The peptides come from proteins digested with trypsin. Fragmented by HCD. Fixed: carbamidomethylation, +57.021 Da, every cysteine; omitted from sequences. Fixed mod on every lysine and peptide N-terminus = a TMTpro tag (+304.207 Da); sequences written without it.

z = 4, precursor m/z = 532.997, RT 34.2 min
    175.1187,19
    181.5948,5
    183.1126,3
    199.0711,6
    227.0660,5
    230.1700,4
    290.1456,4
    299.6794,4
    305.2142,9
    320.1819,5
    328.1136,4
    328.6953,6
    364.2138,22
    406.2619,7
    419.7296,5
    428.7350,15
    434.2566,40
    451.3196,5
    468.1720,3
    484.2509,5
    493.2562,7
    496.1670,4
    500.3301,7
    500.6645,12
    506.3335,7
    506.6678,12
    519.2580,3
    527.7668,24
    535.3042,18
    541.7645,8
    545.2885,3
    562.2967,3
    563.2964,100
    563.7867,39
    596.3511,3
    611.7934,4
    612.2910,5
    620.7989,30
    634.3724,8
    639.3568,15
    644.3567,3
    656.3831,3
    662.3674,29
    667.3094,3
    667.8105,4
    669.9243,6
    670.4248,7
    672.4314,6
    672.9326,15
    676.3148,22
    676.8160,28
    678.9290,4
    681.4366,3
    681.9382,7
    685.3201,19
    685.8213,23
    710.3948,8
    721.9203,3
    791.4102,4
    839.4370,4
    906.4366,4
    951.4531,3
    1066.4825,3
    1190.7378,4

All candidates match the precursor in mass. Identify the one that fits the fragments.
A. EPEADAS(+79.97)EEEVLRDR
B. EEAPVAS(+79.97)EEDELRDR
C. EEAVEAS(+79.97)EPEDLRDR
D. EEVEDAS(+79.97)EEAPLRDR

Answer: D (EEVEDAS(+79.97)EEAPLRDR). For the b and y ions, the match counts are 3 for A, 4 for B, 4 for C and 12 for D.

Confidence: near certain
Fragment annotation:
- 175.1187: y1
- 290.1456: y2
- 656.3831: y5
- 328.6953: y5++
- 364.2138: y6++
- 428.7350: y7++
- 493.2562: y8++
- 434.2566: b1
- 563.2964: b2
- 662.3674: b3
- 791.4102: b4
- 906.4366: b5
- 639.3568: y5-NH3
- 320.1819: y5-NH3++
- 710.3948: y6-NH3
- 839.4370: y7-NH3
- 419.7296: y7-H2O++
- 484.2509: y8-H2O++
- 527.7668: y9-H3PO4++
- 620.7989: y11-H3PO4++
- 685.3201: y12-H3PO4++
- 545.2885: b2-H2O
- 644.3567: b3-H2O
- 406.2619: a1
- 535.3042: a2
- 634.3724: a3
- 305.2142: intact tag
- 685.8213: y12-H3PO4++ isotope